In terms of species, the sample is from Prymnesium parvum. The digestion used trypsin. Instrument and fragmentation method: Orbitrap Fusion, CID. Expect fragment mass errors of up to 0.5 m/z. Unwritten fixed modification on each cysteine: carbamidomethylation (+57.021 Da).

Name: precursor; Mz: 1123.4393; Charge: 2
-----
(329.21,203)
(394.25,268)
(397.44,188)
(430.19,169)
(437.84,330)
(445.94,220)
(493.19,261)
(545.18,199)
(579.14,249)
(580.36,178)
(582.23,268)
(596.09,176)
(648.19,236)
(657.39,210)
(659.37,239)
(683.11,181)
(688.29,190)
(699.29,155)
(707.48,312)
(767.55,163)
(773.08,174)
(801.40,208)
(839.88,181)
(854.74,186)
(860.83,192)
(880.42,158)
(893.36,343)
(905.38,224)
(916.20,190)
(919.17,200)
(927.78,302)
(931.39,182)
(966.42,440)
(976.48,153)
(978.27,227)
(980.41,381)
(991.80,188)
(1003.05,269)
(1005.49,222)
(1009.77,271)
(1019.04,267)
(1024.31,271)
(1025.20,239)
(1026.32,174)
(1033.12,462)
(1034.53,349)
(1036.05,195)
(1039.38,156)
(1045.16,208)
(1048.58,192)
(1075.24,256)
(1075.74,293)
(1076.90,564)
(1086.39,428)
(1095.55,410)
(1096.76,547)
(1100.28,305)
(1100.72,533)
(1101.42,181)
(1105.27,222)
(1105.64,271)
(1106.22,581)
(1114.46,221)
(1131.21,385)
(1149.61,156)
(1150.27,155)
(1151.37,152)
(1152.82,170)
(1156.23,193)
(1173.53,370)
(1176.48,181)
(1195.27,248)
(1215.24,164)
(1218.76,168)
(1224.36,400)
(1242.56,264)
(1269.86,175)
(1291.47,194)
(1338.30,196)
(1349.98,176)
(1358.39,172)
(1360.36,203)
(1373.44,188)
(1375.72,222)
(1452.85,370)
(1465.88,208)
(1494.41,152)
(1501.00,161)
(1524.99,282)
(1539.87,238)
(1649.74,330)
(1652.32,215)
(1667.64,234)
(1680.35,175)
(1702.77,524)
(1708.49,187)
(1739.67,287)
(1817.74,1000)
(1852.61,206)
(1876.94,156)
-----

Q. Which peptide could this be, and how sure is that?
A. VDTIDYADEEEEEEGKDEM, probability 99%

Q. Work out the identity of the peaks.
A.
  394.25 y3
  579.14 y5
  966.42 y8
  1095.55 y9
  1224.36 y10
  1539.87 y13
  1702.77 y14
  1817.74 y15
  707.48 b6
  893.36 b8
  1667.64 b14
  1649.74 b14-H2O
  1114.46 precursor-H2O 2+

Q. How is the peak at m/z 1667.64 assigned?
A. The m/z 1667.64 peak is b14, meaning the first 14 residues (VDTIDYADEEEEEE), charge 1+.